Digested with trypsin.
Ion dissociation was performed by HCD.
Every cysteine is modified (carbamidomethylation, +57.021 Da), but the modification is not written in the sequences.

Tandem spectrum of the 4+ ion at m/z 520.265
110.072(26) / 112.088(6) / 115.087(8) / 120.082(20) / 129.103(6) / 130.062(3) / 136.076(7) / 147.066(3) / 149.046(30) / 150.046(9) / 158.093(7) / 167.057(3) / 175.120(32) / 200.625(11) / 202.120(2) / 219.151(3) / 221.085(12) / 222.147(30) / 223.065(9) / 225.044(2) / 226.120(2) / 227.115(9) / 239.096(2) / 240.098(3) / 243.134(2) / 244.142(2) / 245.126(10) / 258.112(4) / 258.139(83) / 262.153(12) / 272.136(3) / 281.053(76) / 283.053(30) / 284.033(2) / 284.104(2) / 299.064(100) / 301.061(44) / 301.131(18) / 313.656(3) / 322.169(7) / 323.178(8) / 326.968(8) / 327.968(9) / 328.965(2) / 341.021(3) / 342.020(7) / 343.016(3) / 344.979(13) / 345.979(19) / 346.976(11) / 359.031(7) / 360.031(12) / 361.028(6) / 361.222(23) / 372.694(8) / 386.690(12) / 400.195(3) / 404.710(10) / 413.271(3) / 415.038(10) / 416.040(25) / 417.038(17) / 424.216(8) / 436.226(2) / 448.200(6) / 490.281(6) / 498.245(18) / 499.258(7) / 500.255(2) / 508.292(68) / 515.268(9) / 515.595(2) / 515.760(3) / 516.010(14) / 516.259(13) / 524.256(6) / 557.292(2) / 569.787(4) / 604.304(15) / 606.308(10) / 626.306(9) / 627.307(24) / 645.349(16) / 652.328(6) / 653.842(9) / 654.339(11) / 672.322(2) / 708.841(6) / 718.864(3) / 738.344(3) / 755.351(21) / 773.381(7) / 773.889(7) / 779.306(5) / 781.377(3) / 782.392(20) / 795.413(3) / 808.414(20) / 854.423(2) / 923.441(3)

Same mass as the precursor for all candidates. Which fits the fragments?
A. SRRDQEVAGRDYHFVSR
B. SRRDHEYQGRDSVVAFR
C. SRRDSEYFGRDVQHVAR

(A)
The b and y ion matches total 23 for A, 8 for B and 6 for C.

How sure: almost certain, 99%
Ion assignments: 110.072 Imm-H, 112.088 Imm-R-NH3, 120.082 Imm-F, 136.076 Imm-Y, 158.093 y1-NH3, 175.120 y1, 200.625 b3^2+, 227.115 b2-NH3, 244.142 b2, 245.126 y2-NH3, 258.139 b4^2+, 262.153 y2, 272.136 int RD, 301.131 int YH, 313.656 b5-NH3^2+, 322.169 b5^2+, 323.178 y5^2+, 361.222 y3, 386.690 b6^2+, 400.195 int RDQ, 404.710 y6^2+, 424.216 b11^3+, 436.226 b7^2+, 448.200 int YHF, 490.281 y4-H2O, 498.245 b4-NH3, 500.255 b9^2+, 508.292 y4, 515.268 b4, 515.760 parent-H2O^4+, 516.010 parent-NH3^4+, 516.259 parent-NH3^4+ M+1, 524.256 b13^3+, 569.787 b10-NH3^2+, 604.304 y10^2+, 606.308 b15^3+, 626.306 b5-NH3, 627.307 b11-NH3^2+, 645.349 y5, 653.842 y11^2+, 654.339 y11^2+ M+1, 708.841 b12-NH3^2+, 755.351 b6-NH3, 773.381 y13-H2O^2+, 773.889 y13-H2O^2+ M+1, 782.392 y13^2+, 808.414 y6, 854.423 b7-NH3, 923.441 y7